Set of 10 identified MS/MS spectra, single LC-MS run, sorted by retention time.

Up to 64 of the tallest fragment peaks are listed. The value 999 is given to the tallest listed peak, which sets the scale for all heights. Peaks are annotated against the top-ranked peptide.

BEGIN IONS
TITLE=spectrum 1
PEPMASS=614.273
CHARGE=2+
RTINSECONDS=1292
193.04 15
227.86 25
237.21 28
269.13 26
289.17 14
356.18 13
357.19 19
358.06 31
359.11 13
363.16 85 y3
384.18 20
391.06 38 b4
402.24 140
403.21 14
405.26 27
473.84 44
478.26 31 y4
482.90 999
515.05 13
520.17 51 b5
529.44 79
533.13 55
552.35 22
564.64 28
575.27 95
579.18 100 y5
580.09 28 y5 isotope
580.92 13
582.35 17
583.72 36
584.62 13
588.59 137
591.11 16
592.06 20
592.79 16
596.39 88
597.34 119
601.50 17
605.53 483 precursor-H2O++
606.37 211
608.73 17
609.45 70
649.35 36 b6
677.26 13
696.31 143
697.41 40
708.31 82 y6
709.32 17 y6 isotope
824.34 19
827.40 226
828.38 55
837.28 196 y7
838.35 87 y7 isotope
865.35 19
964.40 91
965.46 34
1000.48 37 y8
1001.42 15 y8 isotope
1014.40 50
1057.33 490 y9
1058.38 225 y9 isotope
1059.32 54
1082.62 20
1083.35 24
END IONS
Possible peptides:
  AVGYEETDSEK - confident
Matched intensity: 38%
Cleavages seen: 7 of 10
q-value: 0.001
Protein match: tRNA-2-methylthio-N(6)-dimethylallyladenosine synthase (miaB, A0A1M5WMC8)
Stretches of unproven order: A1-V2, S9-K11

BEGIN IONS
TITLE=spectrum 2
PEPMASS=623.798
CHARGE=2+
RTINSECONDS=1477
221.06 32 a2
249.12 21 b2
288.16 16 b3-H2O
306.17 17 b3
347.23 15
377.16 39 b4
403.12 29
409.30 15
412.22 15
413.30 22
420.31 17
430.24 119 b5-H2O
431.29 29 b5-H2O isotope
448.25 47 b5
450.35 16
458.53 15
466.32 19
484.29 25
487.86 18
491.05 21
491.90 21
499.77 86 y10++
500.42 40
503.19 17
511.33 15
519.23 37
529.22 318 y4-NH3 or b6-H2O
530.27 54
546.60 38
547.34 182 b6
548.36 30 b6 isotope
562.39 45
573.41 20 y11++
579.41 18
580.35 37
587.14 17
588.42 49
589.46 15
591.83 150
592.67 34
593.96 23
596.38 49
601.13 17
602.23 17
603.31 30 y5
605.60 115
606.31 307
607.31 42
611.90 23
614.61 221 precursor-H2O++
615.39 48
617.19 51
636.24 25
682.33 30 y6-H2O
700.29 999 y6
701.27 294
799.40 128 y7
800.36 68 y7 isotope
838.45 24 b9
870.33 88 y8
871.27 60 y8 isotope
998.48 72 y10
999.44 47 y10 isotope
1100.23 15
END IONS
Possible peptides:
  TFGAAVPGHM(ox)DK - confident
Matched intensity: 60%
Cleavages seen: 8 of 11
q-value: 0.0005
Protein match: Aspartate--tRNA ligase (aspS, A0A1M6BWM7)
Stretches of unproven order: G8-H9, M10-K12

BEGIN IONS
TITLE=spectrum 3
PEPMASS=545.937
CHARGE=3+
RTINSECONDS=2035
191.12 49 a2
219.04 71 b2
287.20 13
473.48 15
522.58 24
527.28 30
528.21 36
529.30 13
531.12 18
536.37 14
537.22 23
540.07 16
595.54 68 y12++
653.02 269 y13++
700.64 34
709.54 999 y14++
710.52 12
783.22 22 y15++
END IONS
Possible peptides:
  AFLDGAAAEDKNATNK - probable
Matched intensity: 86%
Cleavages seen: 4 of 15
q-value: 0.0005
Protein match: Glucose-6-phosphate isomerase (pgi, A0A1M5WR47)
Stretches of unproven order: G5-K16

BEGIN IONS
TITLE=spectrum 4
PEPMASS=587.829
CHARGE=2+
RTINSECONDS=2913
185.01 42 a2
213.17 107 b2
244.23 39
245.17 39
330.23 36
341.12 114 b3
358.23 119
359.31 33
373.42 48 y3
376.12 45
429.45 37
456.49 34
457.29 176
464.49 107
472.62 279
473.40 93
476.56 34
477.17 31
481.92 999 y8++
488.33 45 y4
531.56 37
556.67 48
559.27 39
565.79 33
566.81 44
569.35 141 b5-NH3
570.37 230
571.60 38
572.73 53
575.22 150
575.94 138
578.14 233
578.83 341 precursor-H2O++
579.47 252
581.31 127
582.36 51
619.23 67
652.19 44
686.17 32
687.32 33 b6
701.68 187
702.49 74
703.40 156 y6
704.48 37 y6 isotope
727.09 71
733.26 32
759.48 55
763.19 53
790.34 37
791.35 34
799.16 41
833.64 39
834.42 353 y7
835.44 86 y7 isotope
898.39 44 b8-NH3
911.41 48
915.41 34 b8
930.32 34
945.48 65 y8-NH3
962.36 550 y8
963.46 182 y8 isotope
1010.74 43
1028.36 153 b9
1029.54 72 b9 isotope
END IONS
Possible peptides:
  LVQMNTDLIK - confident
Matched intensity: 51%
Cleavages seen: 7 of 9
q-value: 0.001
Protein match: Methionine synthase (SAMN02745229_03604, A0A1M6DX32)
Stretches of unproven order: L1-V2, N5-T6

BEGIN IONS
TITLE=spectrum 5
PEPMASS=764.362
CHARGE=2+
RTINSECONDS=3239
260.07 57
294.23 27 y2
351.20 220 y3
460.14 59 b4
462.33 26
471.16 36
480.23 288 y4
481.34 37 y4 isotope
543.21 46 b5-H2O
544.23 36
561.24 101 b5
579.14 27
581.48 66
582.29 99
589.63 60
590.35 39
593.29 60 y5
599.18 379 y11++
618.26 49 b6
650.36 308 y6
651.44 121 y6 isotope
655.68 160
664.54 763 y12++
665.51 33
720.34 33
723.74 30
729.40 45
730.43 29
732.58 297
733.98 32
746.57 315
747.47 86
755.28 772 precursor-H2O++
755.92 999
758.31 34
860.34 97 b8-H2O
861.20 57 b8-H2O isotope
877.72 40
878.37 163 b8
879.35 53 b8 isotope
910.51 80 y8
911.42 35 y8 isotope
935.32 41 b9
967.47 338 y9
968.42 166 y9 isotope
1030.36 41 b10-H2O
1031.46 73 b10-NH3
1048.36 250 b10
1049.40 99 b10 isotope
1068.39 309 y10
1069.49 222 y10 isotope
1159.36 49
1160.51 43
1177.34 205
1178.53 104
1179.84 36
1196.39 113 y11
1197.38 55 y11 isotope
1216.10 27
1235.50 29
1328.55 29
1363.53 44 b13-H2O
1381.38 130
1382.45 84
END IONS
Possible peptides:
  AEMQTGM(ox)LGIEGFK - confident
Matched intensity: 62%
Cleavages seen: 10 of 13
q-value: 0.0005
Protein match: Lyzozyme M1 (1,4-beta-N-acetylmuramidase), GH25 family (SAMN02745229_03251, A0A1M6BYF4)
Stretches of unproven order: A1-E2, M7-L8, F13-K14

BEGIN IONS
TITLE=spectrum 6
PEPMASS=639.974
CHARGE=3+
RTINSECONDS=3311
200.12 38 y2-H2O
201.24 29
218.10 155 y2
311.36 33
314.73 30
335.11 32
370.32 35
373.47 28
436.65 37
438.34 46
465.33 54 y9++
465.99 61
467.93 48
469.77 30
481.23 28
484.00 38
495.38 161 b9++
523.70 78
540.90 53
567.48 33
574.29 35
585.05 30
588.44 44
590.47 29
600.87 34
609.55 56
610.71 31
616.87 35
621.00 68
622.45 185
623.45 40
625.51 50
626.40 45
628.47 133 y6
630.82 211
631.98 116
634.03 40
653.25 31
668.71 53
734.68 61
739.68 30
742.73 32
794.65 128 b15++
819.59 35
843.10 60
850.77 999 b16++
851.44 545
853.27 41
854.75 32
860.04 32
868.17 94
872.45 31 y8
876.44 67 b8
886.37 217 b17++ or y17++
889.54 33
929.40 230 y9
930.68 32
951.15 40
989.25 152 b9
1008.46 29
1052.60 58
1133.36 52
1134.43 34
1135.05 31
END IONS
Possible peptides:
  M(ox)LDSNVEAIGEDPEAIAK - probable
Matched intensity: 44%
Cleavages seen: 6 of 17
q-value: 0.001
Protein match: Putative aldouronate transport system substrate-binding protein (SAMN02745229_03502, A0A1M6DBY3)
Stretches of unproven order: M1-A8, E11-D12, P13-A15, A17-K18

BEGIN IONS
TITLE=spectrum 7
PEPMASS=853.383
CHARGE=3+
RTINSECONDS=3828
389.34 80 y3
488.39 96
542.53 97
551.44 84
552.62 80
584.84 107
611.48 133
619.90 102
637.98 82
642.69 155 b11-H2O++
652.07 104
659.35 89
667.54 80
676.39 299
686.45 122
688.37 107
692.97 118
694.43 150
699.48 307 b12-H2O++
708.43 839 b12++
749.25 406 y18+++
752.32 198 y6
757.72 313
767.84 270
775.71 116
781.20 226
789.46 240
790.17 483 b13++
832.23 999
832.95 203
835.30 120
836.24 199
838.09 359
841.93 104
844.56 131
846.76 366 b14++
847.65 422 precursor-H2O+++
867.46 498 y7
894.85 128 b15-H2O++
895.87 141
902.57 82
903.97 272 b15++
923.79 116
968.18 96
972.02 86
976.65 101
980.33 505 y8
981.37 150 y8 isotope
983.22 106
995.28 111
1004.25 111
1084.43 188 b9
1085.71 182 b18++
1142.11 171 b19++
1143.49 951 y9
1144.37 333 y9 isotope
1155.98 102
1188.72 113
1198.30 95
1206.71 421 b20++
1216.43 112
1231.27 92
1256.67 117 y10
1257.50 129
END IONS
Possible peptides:
  (pyro)-QSDFDHKQDM(ox)ALYLDEAYLEK - confident
Matched intensity: 52%
Cleavages seen: 10 of 20
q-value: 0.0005
Protein match: Leucyl aminopeptidase (Aminopeptidase T) (SAMN02745229_00281, A0A1M5QEV9)
Stretches of unproven order: Q1-D3, F4-D9, M10-A11, E16-Y18

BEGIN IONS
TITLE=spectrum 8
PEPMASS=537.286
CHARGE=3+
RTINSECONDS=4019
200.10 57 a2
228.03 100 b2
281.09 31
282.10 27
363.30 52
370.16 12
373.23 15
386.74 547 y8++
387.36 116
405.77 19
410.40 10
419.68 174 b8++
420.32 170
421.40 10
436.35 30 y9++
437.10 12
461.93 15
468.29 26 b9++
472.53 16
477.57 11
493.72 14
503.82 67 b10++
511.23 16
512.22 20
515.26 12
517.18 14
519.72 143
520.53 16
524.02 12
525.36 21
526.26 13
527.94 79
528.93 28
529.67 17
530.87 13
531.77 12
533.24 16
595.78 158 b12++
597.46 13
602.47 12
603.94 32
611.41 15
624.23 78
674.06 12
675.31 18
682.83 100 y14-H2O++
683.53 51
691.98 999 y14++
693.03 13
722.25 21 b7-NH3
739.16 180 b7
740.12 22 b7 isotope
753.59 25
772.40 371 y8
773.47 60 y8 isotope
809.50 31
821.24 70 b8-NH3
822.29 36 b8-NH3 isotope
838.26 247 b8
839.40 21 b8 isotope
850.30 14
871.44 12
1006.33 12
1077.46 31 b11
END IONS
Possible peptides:
  NLPDALDVPAALGSEK - confident
Matched intensity: 72%
Cleavages seen: 7 of 15
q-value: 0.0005
Protein match: DUF3160 domain-containing protein (SAMN02745229_03167, A0A1M6BJ46)
Stretches of unproven order: N1-L2, P3-D7, G13-K16

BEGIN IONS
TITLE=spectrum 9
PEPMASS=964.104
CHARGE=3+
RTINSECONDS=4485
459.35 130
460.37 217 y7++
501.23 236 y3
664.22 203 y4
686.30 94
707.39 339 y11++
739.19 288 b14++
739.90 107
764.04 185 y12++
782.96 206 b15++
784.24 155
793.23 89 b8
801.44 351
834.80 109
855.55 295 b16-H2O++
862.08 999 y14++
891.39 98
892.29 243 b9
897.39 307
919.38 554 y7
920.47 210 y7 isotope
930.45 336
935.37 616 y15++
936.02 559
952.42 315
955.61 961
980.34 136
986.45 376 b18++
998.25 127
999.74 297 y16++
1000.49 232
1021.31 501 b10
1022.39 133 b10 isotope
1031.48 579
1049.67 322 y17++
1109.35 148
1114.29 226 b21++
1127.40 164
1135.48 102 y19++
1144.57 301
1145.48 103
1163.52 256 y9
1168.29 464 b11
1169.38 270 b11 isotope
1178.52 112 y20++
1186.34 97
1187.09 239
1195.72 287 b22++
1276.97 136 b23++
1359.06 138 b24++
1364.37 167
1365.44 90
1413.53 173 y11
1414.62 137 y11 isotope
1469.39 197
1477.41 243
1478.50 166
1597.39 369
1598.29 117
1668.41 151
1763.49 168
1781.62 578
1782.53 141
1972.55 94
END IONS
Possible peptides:
  AYNDASGNVEFPVISYDEPGTYYYR - confident
Matched intensity: 51%
Cleavages seen: 15 of 24
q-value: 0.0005
Protein match: Fibro-slime domain-containing protein/pilin isopeptide linkage domain-containing protein (SAMN02745229_01975, A0A1M5Z3J3)
Stretches of unproven order: A1-A5, G7-N8, P12-V13, D17-E18, P19-T21

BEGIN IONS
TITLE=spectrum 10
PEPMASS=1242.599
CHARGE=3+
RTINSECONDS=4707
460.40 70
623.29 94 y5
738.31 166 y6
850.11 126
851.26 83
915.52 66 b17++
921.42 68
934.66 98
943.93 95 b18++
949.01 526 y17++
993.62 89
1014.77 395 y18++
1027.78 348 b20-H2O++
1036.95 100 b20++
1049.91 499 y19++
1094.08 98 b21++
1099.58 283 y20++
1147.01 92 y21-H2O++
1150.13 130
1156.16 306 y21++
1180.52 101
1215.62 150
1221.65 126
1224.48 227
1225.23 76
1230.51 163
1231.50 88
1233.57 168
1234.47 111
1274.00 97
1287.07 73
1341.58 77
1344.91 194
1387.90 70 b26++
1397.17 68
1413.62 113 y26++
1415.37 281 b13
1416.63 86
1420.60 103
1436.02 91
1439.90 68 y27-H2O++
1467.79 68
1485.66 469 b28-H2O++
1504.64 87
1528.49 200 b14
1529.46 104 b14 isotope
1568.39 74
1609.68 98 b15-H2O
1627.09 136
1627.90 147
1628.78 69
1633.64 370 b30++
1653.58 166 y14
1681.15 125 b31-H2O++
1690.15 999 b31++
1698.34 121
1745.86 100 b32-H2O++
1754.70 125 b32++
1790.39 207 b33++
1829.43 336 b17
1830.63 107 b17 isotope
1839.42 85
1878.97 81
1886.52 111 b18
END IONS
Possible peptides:
  LFNYYGAADAETVIVAMGSVNDTIEETIDYLEAK - probable
Matched intensity: 67%
Cleavages seen: 16 of 33
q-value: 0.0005
Protein match: Pyruvate:ferredoxin oxidoreductase (SAMN02745229_01393, A0A1M5XY24)
Stretches of unproven order: L1-A8, D9-V13, S19-V20, D22-E26, T27-I28

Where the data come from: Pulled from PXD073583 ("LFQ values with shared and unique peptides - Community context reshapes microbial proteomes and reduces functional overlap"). Synthetic consortia of gut-derived bacteria were grown as single cultures, pairwise cultures and four-member communities in YCFA medium with wheat straw fiber or fructose as the carbon source. Proteomes of cell pellets and supernatants were profiled to test how community partners, versus carbon source, shape each species' protein abundance and functional overlap. Sample details: medium: YCFA medium. Proteolysis was carried out with trypsin. These are CID spectra. The fragment scans are low resolution (about ±0.5 m/z).